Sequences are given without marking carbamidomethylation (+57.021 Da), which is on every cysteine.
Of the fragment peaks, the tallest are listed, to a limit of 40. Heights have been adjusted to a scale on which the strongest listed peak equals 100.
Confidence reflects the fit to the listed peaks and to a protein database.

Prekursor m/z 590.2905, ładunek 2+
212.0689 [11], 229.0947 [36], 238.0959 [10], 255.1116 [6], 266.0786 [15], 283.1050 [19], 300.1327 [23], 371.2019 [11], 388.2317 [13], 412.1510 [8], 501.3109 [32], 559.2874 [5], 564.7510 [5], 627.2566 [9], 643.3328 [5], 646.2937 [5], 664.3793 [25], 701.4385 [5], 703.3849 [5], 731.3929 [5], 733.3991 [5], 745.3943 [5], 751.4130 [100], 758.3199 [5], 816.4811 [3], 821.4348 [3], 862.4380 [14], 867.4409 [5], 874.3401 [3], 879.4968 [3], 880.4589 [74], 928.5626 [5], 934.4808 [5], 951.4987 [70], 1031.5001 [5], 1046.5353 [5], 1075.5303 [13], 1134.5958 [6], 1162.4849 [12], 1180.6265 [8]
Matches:
* NNAESYLNVR, 99%
Mass error: -1.3 ppm
Intensity explained: 74%
Cleavages seen: 6 of 9
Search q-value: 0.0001
Observed mass: 1178.566 Da
Residues whose order the peaks leave open: N8-R10
Ion assignments: b2-17 at 212.0689 | b2 at 229.0947 | b3-17 at 283.1050 | b3 at 300.1327 | y3-17 at 371.2019 | y3 at 388.2317 | b4-17 at 412.1510 | y4 at 501.3109 | y5 at 664.3793 | y6-18 at 733.3991 | y6 at 751.4130 | y7-18 at 862.4380 | y7 at 880.4589 | y8-17 at 934.4808 | y8 at 951.4987

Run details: Sample from Xenopus laevis. Recorded for this sample: material: chromatin immunoprecipitate from sperm nuclei replicated in egg extract; extract: formaldehyde cross-linked chromatin immunoprecipitation, in-gel tryptic digest. Digestion: trypsin. Instrument = TripleTOF 4600.